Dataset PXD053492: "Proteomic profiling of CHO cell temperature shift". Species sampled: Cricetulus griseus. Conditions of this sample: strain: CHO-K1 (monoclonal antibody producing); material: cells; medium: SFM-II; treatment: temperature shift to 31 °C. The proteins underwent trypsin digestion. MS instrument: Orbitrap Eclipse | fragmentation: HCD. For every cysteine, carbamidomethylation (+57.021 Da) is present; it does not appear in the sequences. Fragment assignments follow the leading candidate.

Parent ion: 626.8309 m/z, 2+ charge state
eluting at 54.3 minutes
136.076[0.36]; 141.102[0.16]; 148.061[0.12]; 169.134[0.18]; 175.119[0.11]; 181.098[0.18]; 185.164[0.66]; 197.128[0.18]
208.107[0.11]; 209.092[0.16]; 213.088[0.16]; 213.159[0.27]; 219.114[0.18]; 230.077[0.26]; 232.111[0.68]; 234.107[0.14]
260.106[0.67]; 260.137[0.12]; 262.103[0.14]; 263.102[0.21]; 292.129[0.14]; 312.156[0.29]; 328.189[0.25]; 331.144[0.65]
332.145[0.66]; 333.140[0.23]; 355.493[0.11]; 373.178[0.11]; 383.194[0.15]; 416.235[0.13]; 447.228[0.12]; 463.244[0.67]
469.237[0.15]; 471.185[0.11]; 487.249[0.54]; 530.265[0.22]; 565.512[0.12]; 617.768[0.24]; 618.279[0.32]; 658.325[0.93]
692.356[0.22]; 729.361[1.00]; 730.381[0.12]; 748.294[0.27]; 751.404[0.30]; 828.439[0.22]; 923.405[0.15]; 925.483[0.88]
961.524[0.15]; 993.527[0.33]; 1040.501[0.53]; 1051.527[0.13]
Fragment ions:
175.119	y1+
185.164	a2+
213.159	b2+
312.156	VDP internal
328.189	b3+
383.194	DPVA internal
463.244	y11++
530.265	y6+
658.325	y8+
729.361	y9+
828.439	y10+
925.483	y11+
1040.501	y12+
Candidates, best first:
1. LVDPVAGAGGPGSR | secure, 99%
PTMs: none; Chemical formula: C53H89N17O18; Calculated monoisotopic mass: 1251.6571 Da; Error: -7.9 ppm; Backbone bonds with an ion: 7 of 13; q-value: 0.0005; Order not fixed by the main ion series: L1-V2, G7-A8, G9-S13